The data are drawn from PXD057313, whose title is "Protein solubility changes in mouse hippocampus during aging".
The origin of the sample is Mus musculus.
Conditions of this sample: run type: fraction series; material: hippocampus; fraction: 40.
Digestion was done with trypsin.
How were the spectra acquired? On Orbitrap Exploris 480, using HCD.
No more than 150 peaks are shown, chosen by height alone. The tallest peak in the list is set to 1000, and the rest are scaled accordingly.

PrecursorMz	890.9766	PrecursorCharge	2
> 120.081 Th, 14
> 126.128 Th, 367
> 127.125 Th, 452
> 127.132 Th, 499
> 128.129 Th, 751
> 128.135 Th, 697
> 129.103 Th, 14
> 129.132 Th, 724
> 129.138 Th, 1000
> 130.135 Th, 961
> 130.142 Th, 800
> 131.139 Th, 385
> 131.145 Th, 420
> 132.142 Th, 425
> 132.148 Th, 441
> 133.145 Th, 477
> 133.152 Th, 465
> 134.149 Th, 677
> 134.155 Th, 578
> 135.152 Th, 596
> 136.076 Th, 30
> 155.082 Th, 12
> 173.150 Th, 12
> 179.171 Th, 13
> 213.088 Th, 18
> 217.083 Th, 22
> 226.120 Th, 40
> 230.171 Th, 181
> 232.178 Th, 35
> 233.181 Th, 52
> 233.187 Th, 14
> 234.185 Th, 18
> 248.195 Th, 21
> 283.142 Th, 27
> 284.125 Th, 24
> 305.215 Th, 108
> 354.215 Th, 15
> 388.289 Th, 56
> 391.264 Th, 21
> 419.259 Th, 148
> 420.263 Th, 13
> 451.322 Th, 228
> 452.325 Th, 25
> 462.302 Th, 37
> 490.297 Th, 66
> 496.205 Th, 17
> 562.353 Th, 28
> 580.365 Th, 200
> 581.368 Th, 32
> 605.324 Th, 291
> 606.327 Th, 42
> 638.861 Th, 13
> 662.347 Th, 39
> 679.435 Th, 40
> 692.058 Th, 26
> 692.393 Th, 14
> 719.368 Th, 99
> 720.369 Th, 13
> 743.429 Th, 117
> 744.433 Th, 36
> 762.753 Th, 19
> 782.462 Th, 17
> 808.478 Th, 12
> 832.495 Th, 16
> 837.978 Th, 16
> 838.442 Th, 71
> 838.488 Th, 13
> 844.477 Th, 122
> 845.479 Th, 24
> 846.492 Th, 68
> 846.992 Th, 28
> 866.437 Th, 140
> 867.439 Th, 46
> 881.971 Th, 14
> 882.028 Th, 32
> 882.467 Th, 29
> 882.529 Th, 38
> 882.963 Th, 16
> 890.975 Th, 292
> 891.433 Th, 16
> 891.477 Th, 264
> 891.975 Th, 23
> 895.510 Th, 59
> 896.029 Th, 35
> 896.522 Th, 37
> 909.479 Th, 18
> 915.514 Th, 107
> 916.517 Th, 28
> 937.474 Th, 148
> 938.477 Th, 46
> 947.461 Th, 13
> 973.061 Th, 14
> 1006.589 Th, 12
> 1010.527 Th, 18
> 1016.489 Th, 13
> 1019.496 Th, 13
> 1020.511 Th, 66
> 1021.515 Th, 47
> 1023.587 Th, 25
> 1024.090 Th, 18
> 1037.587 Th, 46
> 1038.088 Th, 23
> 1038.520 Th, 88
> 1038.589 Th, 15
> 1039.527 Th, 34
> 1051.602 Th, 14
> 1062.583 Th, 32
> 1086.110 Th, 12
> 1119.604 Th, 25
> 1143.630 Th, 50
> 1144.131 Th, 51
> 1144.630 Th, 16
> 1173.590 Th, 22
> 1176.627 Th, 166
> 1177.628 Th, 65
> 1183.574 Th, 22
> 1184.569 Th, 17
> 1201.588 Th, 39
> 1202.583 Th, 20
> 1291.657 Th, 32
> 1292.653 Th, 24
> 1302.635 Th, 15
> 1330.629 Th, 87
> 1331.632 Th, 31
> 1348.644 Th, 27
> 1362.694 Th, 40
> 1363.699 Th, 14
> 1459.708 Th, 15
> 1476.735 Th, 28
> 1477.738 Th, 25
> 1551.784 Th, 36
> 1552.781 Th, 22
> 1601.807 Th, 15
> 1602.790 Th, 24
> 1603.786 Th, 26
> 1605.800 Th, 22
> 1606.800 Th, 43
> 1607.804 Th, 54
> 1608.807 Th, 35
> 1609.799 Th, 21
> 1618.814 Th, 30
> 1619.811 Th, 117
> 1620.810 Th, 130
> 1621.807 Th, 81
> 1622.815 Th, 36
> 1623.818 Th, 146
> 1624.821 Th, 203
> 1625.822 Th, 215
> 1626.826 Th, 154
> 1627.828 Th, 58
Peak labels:
ion	m/z
F immonium	120.081
reporter	126.128
reporter	127.125
reporter	127.132
reporter	128.129
reporter	128.135
reporter	129.132
reporter	129.138
reporter	130.135
reporter	130.142
reporter	131.139
reporter	131.145
reporter	132.142
reporter	132.148
reporter	133.145
reporter	133.152
reporter	134.149
reporter	134.155
reporter	135.152
Y immonium	136.076
cleaved tag	305.215
a(1)+	391.264
b(1)+	419.259
b(1)+ iso1	420.263
y(1)+	451.322
y(1)+ iso1	452.325
a(2)+	462.302
b(2)+	490.297
y(2)-H2O+	562.353
y(2)+	580.365
y(2)+ iso1	581.368
b(3)+	605.324
b(3)+ iso1	606.327
b(4)+	662.347
b(5)+	719.368
b(5)+ iso1	720.369
y(3)+	743.429
y(3)+ iso1	744.433
a(6)+	838.442
y(4)+	844.477
y(4)+ iso1	845.479
b(6)+	866.437
b(6)+ iso1	867.439
precursor-H2O++	881.971
precursor-NH3++	882.467
precursor-NH3++ iso1	882.963
precursor++	890.975
precursor++ iso1	891.477
precursor++ iso2	891.975
a(7)+	909.479
y(5)+	915.514
y(5)+ iso1	916.517
b(7)+	937.474
b(7)+ iso1	938.477
a(8)+	1010.527
b(8)-H2O+	1020.511
b(8)-H2O+ iso1	1021.515
b(8)+	1038.520
b(8)+ iso1	1039.527
y(6)+	1062.583
y(7)+	1119.604
a(9)+	1173.590
y(8)+	1176.627
y(8)+ iso1	1177.628
b(9)-H2O+	1183.574
b(9)-H2O+ iso1	1184.569
b(9)+	1201.588
b(9)+ iso1	1202.583
y(9)+	1291.657
y(9)+ iso1	1292.653
a(10)+	1302.635
b(10)+	1330.629
b(10)+ iso1	1331.632
y(10)+	1362.694
y(10)+ iso1	1363.699
Hits:
1) [+304.2071]-NADGGFATYEK[+304.2071]	99%
Chemical formula: C67[13C]14H123N15[15N]4O25
Calculated monoisotopic mass: 1779.9289 Da
Precursor mass error: +5.5 ppm
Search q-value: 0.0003
Protein match: Lanosterol synthase (Lss, Q8BLN5)
Protein positions: 496-506
Protein's organism: Mus musculus
Precursor neutral mass: 1779.939 Da
Order taken from the database: none